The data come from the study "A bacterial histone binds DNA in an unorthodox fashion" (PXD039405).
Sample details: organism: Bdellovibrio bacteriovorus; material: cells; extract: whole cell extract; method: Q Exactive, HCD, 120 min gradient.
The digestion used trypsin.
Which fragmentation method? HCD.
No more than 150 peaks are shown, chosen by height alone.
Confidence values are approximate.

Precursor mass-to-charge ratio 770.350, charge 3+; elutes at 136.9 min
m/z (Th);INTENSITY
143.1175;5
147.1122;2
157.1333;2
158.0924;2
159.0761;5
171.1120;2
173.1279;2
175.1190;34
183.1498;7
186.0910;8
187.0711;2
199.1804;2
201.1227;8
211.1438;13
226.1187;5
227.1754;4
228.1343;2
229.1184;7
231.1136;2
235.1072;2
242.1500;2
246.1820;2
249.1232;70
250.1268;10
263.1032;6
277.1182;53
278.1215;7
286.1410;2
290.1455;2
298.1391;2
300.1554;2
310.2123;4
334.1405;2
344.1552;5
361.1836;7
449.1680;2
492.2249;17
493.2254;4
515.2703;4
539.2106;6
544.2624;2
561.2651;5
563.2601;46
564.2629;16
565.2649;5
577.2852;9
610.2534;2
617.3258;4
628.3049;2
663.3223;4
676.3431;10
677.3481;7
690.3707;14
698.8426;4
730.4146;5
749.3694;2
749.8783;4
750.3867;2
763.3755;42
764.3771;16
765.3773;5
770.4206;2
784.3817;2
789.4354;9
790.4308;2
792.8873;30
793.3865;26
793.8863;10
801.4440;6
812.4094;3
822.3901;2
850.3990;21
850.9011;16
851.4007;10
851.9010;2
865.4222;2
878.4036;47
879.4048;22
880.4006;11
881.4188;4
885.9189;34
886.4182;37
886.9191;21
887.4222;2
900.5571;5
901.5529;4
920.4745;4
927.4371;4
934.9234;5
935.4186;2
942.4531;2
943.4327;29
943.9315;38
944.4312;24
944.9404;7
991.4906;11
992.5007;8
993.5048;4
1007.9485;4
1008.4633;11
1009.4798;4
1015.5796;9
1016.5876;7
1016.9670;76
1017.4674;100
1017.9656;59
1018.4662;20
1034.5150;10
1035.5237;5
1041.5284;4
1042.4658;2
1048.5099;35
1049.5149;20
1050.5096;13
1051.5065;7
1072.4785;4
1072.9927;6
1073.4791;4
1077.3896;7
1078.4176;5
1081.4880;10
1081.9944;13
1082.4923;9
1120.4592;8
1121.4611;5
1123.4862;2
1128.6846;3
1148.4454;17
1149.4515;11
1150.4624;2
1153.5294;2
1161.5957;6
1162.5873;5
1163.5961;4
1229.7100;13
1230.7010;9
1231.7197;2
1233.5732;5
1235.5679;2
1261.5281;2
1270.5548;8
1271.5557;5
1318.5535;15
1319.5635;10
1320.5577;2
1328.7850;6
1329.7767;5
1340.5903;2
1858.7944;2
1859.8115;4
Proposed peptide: unassigned